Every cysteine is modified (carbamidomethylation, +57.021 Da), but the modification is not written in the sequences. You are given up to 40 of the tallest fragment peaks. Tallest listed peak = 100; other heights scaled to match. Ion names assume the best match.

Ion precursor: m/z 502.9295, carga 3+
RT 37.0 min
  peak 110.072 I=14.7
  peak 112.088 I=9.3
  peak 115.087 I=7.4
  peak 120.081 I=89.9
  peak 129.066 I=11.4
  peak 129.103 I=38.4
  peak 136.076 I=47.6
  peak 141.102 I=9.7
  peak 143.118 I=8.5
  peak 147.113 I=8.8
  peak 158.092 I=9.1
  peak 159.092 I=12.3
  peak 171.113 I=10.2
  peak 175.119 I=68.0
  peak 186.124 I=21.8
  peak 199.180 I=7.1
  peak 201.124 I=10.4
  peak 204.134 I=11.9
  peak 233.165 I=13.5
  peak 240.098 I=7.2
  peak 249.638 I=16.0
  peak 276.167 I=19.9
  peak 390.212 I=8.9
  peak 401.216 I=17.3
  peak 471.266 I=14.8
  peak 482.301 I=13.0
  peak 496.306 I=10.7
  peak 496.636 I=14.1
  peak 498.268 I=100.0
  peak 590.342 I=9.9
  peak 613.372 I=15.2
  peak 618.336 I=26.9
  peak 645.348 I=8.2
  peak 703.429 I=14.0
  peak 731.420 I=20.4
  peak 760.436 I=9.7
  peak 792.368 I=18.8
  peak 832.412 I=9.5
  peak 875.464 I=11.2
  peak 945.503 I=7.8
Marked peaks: 175.119 [y1], 401.216 [y3], 498.268 [y4], 249.638 [y4^2], 471.266 [b4], 618.336 [b5], 731.420 [b6], 158.092 [y1-17], 590.342 [a5], 703.429 [a6], 112.088 [R-17 immonium], 120.081 [F immonium], 136.076 [Y immonium]
Ranking:
1. SRQVFLYDPPER (0.99)
Modified residues: none
Chemical formula: C68H103N19O20
Theoretical neutral mass: 1505.7627 Da
Precursor error: +2.6 ppm
Cleavages seen: 6 of 11
Measured neutral mass: 1505.767 Da

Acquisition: Species: Streptomyces peucetius subsp. caesius. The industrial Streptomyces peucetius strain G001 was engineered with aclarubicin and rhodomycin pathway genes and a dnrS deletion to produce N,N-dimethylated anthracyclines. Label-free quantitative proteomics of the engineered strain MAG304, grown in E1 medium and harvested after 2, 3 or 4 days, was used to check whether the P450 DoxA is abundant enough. For digestion, trypsin was used. The spectra come from Q Exactive HF, and fragmentation was by HCD.